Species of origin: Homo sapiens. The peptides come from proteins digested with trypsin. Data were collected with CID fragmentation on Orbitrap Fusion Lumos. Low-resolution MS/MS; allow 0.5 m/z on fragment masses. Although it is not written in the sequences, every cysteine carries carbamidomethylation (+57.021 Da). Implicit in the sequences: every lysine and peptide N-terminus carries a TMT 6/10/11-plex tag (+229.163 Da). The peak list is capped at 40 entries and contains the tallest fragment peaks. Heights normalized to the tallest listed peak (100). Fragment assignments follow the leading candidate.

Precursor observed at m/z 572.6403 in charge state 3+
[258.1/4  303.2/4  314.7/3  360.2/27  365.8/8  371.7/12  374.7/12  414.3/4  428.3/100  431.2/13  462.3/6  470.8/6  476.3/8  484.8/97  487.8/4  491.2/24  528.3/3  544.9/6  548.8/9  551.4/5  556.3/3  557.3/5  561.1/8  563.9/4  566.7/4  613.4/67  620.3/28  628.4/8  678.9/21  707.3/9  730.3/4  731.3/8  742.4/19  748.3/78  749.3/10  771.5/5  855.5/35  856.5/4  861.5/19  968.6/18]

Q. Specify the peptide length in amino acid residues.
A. Residues: 13.

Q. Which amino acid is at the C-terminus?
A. Residue: arginine (R).

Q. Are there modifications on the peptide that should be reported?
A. No, nothing to report.

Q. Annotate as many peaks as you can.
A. 303.2: y2 +QR, 360.2: y3 +G, 491.2: y4 +M, 620.3: y5 +E, 748.3: y6 +Q, 374.7: y6^2+, 861.5: y7 +I, 431.2: y7^2+, 487.8: y8^2+ +L, 544.9: y9^2+ +N, 557.3: b3 +QQA, 628.4: b4 +A, 742.4: b5 +N, 371.7: b5^2+, 855.5: b6 +L, 428.3: b6^2+, 968.6: b7 +I, 484.8: b7^2+, 548.8: b8^2+ +Q, 613.4: b9^2+ +E, 678.9: b10^2+ +M, 707.3: b11^2+ +G, 771.5: b12^2+ +Q, 731.3: y6-17, 365.8: y6-18^2+, 566.7: precursor-18^3+, 749.3: y6 iso1, 856.5: b6 iso1

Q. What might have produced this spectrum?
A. QQAANLIQEMGQR, confident

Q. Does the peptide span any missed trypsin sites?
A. No missed cleavages.

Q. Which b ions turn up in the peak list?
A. b3, b4, b5, b6, b7, b8, b9, b10, b11 and b12.

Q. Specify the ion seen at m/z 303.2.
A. Peak m/z 303.2 -> y2: the last 2 residues (QR), charge 1+.